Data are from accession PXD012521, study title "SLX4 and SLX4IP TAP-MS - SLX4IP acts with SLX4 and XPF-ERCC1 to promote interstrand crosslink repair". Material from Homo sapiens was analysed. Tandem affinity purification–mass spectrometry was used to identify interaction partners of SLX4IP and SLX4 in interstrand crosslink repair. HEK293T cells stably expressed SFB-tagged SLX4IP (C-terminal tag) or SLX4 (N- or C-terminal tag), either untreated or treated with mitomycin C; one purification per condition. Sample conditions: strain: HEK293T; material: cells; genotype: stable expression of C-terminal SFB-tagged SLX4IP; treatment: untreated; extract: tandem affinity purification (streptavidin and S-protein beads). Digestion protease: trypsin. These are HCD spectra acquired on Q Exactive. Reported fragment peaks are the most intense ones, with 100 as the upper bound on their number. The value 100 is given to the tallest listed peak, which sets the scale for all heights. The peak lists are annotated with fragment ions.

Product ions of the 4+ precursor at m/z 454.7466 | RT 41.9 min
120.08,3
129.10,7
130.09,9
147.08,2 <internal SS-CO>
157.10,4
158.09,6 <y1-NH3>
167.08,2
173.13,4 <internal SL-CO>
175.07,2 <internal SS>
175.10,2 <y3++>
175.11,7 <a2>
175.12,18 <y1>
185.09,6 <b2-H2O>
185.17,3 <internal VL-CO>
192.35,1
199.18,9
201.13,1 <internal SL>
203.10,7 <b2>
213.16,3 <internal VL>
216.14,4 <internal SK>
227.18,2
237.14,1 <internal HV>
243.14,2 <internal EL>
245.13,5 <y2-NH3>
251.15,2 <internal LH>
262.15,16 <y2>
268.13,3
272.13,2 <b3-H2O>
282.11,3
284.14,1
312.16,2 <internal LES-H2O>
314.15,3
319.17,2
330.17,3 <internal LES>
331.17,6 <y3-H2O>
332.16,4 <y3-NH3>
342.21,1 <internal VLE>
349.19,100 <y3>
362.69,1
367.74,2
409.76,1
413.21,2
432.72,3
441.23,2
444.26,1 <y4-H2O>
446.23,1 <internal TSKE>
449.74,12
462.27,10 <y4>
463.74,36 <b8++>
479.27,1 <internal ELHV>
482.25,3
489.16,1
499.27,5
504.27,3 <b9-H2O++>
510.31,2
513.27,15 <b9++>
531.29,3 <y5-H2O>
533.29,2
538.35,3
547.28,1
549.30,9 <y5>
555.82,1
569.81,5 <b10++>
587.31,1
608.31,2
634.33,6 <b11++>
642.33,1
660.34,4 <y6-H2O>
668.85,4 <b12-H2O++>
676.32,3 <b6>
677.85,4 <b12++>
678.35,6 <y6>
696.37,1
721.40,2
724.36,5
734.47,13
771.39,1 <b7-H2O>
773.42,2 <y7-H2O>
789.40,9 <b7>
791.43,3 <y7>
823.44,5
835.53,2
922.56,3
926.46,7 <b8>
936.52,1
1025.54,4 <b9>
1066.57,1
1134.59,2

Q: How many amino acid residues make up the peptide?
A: It contains 16 residues.

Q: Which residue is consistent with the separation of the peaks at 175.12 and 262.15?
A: The gap is 87.03, which matches serine (S), residue mass 87.03.

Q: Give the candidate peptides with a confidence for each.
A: TTSKEELHVLESLSSR - confident

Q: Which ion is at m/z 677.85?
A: The peak at m/z 677.85 comes from b12++, that is, the first 12 residues (TTSKEELHVLES), charge 2+.

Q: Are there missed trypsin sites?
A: The enzyme failed to cut after K4, giving a count of 1.